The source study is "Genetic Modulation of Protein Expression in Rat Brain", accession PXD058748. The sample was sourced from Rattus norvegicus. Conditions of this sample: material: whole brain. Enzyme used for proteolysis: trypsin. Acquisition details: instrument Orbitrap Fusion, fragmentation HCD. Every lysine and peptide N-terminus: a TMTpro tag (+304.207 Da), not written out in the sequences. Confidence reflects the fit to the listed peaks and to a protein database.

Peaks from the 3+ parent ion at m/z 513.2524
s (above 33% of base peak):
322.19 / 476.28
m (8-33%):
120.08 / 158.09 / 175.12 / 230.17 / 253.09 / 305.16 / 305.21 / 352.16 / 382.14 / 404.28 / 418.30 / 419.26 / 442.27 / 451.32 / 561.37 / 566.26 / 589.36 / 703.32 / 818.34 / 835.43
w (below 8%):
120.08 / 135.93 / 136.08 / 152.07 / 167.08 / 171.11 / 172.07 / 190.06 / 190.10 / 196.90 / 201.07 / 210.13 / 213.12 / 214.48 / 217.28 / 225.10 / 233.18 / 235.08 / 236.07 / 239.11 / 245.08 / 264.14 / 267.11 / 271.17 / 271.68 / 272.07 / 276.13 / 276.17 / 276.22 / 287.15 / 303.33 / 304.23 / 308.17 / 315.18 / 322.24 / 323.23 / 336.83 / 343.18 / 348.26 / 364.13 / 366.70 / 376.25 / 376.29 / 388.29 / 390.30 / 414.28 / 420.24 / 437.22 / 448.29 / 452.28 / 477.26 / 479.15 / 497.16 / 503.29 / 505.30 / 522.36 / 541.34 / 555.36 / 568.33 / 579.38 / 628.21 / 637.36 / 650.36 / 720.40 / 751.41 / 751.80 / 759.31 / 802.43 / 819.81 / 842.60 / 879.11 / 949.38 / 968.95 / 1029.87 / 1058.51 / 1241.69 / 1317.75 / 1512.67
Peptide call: NGLMDHEDFR
ID confidence: confident
Lower-ranked matches: none
Modifications: only the fixed ones
Chemical formula: C59[13C]7H101N17[15N]2O21S
Monoisotopic mass: 1536.7316 Da
Share of listed intensity explained: 67%
Bonds covered: 9 of 9
Protein: Actinin alpha 2 (Actn2, A0A8I6ARF4)
Residues: 844-853
Precursor neutral mass: 1536.735 Da
Matched peaks: 120.08 [imm. F]; 158.09 [y1-NH3+]; 171.11 [internal GL]; 175.12 [y1+]; 225.10 [internal DH-CO]; 239.11 [internal HE-CO]; 245.08 [internal ED]; 253.09 [internal DH]; 267.11 [internal HE]; 305.16 [y2-NH3+]; 305.21 [cleaved tag]; 322.19 [y2+]; 352.16 [y5++]; 364.13 [internal DHE-H2O]; 382.14 [internal DHE]; 419.26 [b1+]; 437.22 [y3+]; 448.29 [a2+]; 476.28 [b2+]; 497.16 [internal DHED]; 561.37 [a3+]; 566.26 [y4+]; 589.36 [b3+]; 703.32 [y5+]; 720.40 [b4+]; 818.34 [y6+]; 835.43 [b5+]; 949.38 [y7+]